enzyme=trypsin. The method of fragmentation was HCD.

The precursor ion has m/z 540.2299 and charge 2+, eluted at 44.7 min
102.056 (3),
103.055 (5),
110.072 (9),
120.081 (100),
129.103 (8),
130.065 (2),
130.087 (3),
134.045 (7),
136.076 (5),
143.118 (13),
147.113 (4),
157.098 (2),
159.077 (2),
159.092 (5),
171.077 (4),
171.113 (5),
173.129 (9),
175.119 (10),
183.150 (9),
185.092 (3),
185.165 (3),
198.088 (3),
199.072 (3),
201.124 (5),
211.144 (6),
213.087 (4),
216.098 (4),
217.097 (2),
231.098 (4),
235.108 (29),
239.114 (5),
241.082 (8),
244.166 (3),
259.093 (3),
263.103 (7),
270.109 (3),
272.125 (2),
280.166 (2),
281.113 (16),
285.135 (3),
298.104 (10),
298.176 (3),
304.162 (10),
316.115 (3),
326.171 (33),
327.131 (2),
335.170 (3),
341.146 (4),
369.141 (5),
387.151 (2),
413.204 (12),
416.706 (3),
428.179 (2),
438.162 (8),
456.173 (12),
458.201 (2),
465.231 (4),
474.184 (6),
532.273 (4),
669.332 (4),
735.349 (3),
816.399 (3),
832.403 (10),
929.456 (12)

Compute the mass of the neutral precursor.
1078.445 Da, from (m/z − 1.00728) × 2.

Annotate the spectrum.
| m/z | ion |
|---|---|
| 120.081 | immonium F |
| 326.171 | internal PLD |
| 281.113 | y(2) |
| 456.173 | b(5)-H2O |
| 413.204 | internal SPLD |
| 298.104 | b(3)-H2O |
| 241.082 | b(2)-H2O |
| 263.103 | y(2)-H2O |
| 134.045 | y(1) |
| 474.184 | b(5) |
| 369.141 | b(4)-H2O |
| 216.098 | internal GAS |
| 231.098 | a(2) |
| 316.115 | b(3) |
| 298.176 | internal SPL |
| 198.088 | internal GAS-H2O |
| 102.056 | a(1) |
| 259.093 | b(2) |
| 280.166 | internal SPL-H2O |
| 387.151 | b(4) |

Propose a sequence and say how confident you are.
{"EEGASPLDFD": "99%"}

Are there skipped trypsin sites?
None.

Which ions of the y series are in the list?
y1 and y2.

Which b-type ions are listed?
b2, b3, b4 and b5.

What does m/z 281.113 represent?
Peak m/z 281.113 -> y(2): the last 2 residues (FD), charge 1+.